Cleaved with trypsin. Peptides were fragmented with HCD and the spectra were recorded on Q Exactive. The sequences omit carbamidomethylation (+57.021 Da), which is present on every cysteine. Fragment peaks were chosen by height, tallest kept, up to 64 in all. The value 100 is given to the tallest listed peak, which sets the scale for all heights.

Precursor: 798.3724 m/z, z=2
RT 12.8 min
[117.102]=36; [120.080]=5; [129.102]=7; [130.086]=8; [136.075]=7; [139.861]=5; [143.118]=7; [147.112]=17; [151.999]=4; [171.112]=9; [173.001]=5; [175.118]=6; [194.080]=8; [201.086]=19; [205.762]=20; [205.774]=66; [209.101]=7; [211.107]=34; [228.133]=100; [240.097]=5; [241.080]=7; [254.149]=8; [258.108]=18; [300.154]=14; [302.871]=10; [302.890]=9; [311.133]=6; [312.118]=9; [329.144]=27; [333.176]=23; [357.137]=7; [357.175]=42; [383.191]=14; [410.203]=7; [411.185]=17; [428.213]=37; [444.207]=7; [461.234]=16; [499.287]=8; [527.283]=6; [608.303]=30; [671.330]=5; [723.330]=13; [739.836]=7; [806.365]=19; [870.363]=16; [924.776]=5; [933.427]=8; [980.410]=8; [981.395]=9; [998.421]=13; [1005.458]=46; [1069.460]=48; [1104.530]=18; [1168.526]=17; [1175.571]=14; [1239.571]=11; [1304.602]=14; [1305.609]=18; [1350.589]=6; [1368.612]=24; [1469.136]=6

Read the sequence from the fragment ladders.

Precursor m/z = 798.3724, charge = 2+, neutral mass = 1594.730 Da.

From a start of water plus a proton (19.018), the y ions read from the C-terminal end:
y1 147.112: +128.094 = K
y 333.176: +186.064 = possibly W, or A + D, or E + G (order not shown)
y 461.234: +128.058 = Q
y 608.303: +147.069 = F
y 723.330: +115.027 = D
y 870.363: +147.033 = M(+15.99)
y 998.421: +128.058 = Q
y 1069.460: +71.039 = A
y 1168.526: +99.066 = V
y 1239.571: +71.045 = A
y 1368.612: +129.041 = E
The gap from the last y ion to the whole peptide (MH+) is 227.13, which corresponds to possibly A + R, or L/I + N, or Q + V (order not shown)

b series, reading in from the N-terminus, initial value a proton (1.007):
b2 228.133: +227.126 = possibly A + R, or L/I + N, or Q + V (order not shown)
b3 357.175: +129.042 = E
b4 428.213: +71.038 = A
b5 527.283: +99.070 = V

From these steps alone: <gap 227.126>EAVAQM(ox)DFQ<gap 186.064>K.

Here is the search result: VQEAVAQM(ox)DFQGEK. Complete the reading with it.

VQ weighs 227.127, for the gap of 227.126.
GE weighs 186.064, for the gap of 186.064.
The peptide's calculated mass is 1594.730 Da.

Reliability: 99%
Assigned peaks:
147.112  y1 +K
333.176  y3 +GE
461.234  y4 +Q
608.303  y5 +F
723.330  y6 +D
870.363  y7 +M(ox)
998.421  y8 +Q
1069.460  y9 +A
1168.526  y10 +V
1239.571  y11 +A
1368.612  y12 +E
228.133  b2 +VQ
357.175  b3 +E
428.213  b4 +A
527.283  b5 +V
129.102  y1-H2O
130.086  y1-NH3
444.207  y4-NH3
806.365  y7-CH4SO
980.410  y8-H2O
981.395  y8-NH3
1005.458  y9-CH4SO
1104.530  y10-CH4SO
1175.571  y11-CH4SO
1304.602  y12-CH4SO
1350.589  y12-H2O
739.836  y13-H2O^2
211.107  b2-NH3
410.203  b4-H2O
411.185  b4-NH3
499.287  a5
143.118  AV-CO internal
171.112  AV internal
201.086  EA internal
240.097  QE-H2O internal
258.108  QE internal
300.154  EAV internal
311.133  QEA-H2O internal
329.144  QEA internal
120.080  immonium F
1305.609  y12-CH4SO 13C